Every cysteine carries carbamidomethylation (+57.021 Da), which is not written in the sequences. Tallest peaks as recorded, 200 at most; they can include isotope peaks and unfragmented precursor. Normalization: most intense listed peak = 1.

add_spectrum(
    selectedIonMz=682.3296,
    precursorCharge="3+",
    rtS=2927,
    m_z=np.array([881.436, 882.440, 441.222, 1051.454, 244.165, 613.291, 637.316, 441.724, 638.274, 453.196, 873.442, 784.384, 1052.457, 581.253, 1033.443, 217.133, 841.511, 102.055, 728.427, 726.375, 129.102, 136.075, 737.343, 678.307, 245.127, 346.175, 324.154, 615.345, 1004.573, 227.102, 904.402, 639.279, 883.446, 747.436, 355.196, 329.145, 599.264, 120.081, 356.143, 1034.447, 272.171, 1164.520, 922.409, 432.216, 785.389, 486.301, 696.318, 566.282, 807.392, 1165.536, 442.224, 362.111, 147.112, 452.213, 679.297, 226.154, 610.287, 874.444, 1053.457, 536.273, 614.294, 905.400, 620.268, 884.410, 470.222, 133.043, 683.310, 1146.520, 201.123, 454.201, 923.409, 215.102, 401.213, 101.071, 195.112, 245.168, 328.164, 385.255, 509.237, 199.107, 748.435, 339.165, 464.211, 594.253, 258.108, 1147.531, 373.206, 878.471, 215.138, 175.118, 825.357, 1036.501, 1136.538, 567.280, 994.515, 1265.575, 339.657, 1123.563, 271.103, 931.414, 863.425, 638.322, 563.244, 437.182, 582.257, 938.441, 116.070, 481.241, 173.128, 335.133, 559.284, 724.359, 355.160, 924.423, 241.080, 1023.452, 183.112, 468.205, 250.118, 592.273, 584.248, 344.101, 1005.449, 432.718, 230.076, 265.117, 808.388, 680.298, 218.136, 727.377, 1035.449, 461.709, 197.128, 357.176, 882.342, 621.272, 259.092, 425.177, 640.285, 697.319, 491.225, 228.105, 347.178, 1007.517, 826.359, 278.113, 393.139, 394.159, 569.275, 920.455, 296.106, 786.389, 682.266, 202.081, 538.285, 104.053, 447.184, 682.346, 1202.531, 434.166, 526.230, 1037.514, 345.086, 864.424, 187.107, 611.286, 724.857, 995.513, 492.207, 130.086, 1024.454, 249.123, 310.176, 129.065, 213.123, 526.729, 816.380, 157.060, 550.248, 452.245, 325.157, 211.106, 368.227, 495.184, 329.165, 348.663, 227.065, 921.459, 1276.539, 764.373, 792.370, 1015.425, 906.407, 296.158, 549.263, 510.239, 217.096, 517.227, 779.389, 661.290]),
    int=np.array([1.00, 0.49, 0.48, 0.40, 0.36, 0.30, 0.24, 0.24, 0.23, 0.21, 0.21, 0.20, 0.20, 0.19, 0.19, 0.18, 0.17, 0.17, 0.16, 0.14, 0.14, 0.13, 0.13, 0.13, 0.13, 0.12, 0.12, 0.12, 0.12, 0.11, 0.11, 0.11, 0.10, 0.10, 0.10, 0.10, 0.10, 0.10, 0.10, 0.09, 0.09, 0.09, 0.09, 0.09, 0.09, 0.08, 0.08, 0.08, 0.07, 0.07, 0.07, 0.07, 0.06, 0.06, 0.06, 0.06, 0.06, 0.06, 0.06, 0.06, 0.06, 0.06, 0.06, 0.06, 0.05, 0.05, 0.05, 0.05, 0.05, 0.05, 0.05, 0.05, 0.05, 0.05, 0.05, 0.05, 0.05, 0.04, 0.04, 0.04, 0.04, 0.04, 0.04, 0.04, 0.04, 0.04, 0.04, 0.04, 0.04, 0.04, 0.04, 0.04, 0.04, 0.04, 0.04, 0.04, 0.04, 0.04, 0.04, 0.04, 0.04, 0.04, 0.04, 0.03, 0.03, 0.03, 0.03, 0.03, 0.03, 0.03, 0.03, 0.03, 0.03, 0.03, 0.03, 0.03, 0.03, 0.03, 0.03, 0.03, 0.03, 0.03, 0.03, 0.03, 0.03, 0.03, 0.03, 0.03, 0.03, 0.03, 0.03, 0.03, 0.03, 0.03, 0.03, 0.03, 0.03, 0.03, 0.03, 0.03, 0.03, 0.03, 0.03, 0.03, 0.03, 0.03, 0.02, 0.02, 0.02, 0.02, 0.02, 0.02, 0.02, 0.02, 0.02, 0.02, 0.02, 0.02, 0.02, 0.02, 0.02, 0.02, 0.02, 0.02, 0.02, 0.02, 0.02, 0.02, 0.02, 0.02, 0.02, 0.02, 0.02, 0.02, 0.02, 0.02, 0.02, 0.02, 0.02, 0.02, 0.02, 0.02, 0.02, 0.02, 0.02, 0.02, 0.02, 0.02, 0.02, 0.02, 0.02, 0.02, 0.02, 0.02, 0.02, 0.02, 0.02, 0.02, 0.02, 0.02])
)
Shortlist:
1. EDKPEPPEEIPFTYEPK, confident, 99%
Chemical formula: C94H137N19O32
Calculated mass: 2043.9677 Da
Mass error: -0.4 ppm
Share of listed intensity explained: 62%
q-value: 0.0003
Protein match: Glutamic acid-rich protein-like (LOC116293607, A0A6P8HPD5)
Residues: 446-462
Observed mass: 2043.967 Da
Residues whose order the peaks leave open: E1-P4, P7-E8
Assignments: 102.055 = a1, 120.081 = immonium F, 129.102 = y1-H2O, 130.086 = y1-NH3, 136.075 = immonium Y, 147.112 = y1, 187.107 = y3++, 195.112 = internal PP, 217.133 = internal PF-CO, 218.136 = internal PF-CO isotope, 226.154 = y2-H2O, 227.065 = b2-H2O, 227.102 = b4-NH3++, 241.080 = internal EE-H2O, 244.165 = y2, 245.127 = internal PF, 245.168 = y2 isotope, 249.123 = internal FT, 259.092 = internal EE, 265.117 = internal TY, 324.154 = internal PEP, 325.157 = internal PEP isotope, 328.164 = internal PFT-H2O, 329.165 = internal PFT-H2O isotope, 339.657 = b6-H2O++, 346.175 = internal PFT, 347.178 = internal PFT isotope, 348.663 = b6++, 355.160 = b3-H2O, 355.196 = y3-H2O, 356.143 = b3-NH3, 373.206 = y3, 394.159 = internal TYE, 432.216 = y7-H2O++, 432.718 = y7-H2O++ isotope, 441.222 = y7++, 441.724 = y7++ isotope, 442.224 = a4, 452.213 = b4-H2O, 452.245 = internal KPEP, 453.196 = b4-NH3, 454.201 = b4-NH3 isotope, 461.709 = b8++, 470.222 = b4, 509.237 = internal PFTY, 510.239 = internal PFTY isotope, 517.227 = b9-H2O++, 526.230 = b9++, 526.729 = b9++ isotope, 536.273 = y4, 550.248 = internal PEPPE, 566.282 = internal PPEEI, 567.280 = internal PPEEI isotope, 581.253 = b5-H2O, 582.257 = b5-H2O isotope, 599.264 = b5, 637.316 = y5, 638.322 = y5 isotope, 678.307 = b6-H2O, 679.297 = b6-NH3, 680.298 = b6-NH3 isotope, 696.318 = b6, 697.319 = b6 isotope, 784.384 = y6, 785.389 = y6 isotope, 786.389 = y6 2nd isotope, 863.425 = y7-H2O, 864.424 = y7-H2O isotope, 881.436 = y7, 882.440 = y7 isotope, 883.446 = y7 2nd isotope, 904.402 = b8-H2O, 905.400 = b8-H2O isotope, 906.407 = b8-H2O 2nd isotope, 922.409 = b8, 923.409 = b8 isotope, 994.515 = y8, 995.513 = y8 isotope, 1023.452 = a9, 1024.454 = a9 isotope, 1033.443 = b9-H2O, 1034.447 = b9-H2O isotope, 1035.449 = b9-H2O 2nd isotope, 1051.454 = b9, 1052.457 = b9 isotope, 1053.457 = b9 2nd isotope, 1123.563 = y9, 1146.520 = b10-H2O, 1147.531 = b10-H2O isotope

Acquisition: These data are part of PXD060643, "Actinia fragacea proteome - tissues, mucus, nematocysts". The analysed material came from Actinia fragacea. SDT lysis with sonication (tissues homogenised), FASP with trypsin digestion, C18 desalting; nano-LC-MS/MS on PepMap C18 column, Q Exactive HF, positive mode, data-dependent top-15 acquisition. Recorded for this sample: extract: SDT buffer protein extract, trypsin digest. The proteins had been digested by trypsin. Measurements were performed with Q Exactive HF as the instrument.